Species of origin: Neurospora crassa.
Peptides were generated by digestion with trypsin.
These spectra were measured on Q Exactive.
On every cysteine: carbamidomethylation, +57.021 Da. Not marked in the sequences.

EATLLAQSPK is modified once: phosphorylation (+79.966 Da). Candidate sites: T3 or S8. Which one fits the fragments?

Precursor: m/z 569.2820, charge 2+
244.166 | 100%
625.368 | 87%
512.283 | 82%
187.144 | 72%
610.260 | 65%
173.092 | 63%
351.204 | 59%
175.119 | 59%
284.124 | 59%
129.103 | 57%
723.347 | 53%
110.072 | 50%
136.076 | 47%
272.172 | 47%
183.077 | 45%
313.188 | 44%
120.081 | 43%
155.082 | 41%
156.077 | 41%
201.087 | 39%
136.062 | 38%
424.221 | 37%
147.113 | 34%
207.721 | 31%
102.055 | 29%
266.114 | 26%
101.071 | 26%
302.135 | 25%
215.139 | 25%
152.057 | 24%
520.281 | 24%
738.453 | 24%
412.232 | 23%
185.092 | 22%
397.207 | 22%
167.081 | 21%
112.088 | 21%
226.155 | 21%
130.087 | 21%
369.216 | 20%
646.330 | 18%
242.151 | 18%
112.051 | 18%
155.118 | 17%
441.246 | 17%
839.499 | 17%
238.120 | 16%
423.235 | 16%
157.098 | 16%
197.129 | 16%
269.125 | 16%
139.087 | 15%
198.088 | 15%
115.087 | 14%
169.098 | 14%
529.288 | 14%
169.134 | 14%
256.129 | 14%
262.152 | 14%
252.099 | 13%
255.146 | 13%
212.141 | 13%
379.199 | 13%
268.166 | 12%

b3 at 302.135, y5 at 610.260 and y6 at 723.347 can be explained by S8 but not by T3. The site turns out to be S8: EATLLAQS[+79.9663]PK.

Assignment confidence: 99%
Peak annotations: 101.071 (imm Q), 102.055 (a1), 129.103 (y1-H2O), 130.087 (y1-NH3), 147.113 (y1), 173.092 (a2), 183.077 (b2-H2O), 187.144 (int. TL-CO), 197.129 (int. TL-H2O), 201.087 (b2), 215.139 (int. TL), 226.155 (y2-H2O), 244.166 (y2), 284.124 (b3-H2O), 302.135 (b3), 313.188 (y3-H3PO4), 397.207 (b4-H2O), 441.246 (y4-H3PO4), 512.283 (y5-H3PO4), 610.260 (y5), 625.368 (y6-H3PO4), 723.347 (y6), 738.453 (y7-H3PO4), 839.499 (y8-H3PO4)